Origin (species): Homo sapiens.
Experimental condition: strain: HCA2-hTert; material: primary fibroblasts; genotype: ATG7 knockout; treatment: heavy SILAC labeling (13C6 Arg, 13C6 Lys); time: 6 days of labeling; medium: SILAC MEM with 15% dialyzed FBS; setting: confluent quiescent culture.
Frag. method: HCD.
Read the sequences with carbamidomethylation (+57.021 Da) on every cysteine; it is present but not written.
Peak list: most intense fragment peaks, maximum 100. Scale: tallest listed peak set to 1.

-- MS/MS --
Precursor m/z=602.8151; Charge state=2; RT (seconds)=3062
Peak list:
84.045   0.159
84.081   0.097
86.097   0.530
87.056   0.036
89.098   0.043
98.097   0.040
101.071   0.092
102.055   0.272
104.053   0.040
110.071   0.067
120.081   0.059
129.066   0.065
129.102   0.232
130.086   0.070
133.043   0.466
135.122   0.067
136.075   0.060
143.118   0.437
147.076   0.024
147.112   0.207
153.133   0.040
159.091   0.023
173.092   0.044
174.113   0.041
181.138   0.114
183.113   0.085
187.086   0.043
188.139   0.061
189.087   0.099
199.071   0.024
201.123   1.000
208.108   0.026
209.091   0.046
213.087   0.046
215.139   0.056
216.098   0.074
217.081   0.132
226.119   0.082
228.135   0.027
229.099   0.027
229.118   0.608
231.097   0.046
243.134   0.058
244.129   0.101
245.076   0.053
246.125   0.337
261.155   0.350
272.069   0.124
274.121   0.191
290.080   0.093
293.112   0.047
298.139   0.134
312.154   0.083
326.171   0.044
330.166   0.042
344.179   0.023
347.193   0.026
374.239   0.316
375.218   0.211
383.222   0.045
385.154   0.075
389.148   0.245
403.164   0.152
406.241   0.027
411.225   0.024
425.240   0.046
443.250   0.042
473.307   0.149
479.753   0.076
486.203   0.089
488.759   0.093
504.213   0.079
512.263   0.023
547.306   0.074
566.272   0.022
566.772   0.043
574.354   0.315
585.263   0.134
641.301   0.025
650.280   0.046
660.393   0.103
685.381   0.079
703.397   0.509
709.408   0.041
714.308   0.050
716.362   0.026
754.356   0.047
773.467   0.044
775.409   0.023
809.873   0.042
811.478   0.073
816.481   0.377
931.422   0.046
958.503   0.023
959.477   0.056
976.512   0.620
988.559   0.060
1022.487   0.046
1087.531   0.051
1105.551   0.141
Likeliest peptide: VECLETVLNK (firm)
Modified residues: only the fixed ones
Calculated monoisotopic mass: 1203.6169 Da
Intensity explained: 71%
Cleavages seen: 9 of 9
Protein match: AP-2 complex subunit alpha-1 (AP2A1, O95782)
Location: 281-290
Order not shown by the fragments: none
Fragment ions: 84.045 [E-H2O immonium]; 84.081 [K-NH3 immonium]; 86.097 [L/I immonium]; 87.056 [N immonium]; 102.055 [E immonium]; 129.102 [y1-H2O]; 130.086 [y1-NH3]; 133.043 [C(cam) immonium]; 147.112 [y1]; 201.123 [a2]; 213.087 [internal ET-H2O]; 215.139 [internal LE-CO]; 228.135 [internal LN]; 229.118 [b2]; 231.097 [internal ET]; 243.134 [internal LE]; 244.129 [y2-NH3]; 246.125 [internal CL-CO]; 261.155 [y2]; 272.069 [internal EC-H2O]; 274.121 [internal CL]; 290.080 [internal EC]; 312.154 [internal ETV-H2O]; 326.171 [internal LET-H2O]; 330.166 [internal ETV]; 344.179 [internal LET]; 374.239 [y3]; 385.154 [internal ECL-H2O]; 389.148 [b3]; 403.164 [internal ECL]; 443.250 [internal LETV]; 473.307 [y4]; 479.753 [y8-H2O²⁺]; 488.759 [y8²⁺]; 504.213 [internal CLET]; 574.354 [y5]; 685.381 [y6-H2O]; 703.397 [y6]; 714.308 [b6-H2O]; 816.481 [y7]; 958.503 [y8-H2O]; 959.477 [y8-NH3]; 976.512 [y8]; 1105.551 [y9]